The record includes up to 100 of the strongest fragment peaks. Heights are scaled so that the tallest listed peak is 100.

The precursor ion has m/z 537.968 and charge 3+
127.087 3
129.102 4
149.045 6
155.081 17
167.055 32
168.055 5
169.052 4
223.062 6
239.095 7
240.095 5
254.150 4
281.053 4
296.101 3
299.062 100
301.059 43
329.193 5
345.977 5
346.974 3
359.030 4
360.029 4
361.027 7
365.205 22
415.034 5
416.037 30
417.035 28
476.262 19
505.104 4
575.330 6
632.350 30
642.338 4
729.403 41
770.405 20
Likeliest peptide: KLDGDIAGLPGVFGPR, highly likely, 90%
Modifications: none
Monoisotopic mass: 1610.8780 Da
Cleavages seen: 6 of 15
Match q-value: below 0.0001
Species: Caulobacter vibrioides
Neutral mass: 1610.882 Da
Order not fixed by the main ion series: K1-G8, G14-R16
Marked peaks:
- 729.40: y7
- 632.35: y6
- 365.21: y7(2+)
- 770.41: b8
- 476.26: y4
- 575.33: y5
- 329.19: y3
- 254.15: internal-PGV

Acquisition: The sample originates from Caulobacter vibrioides. The digesting enzyme was trypsin. Acquisition: HCD on Q Exactive Plus.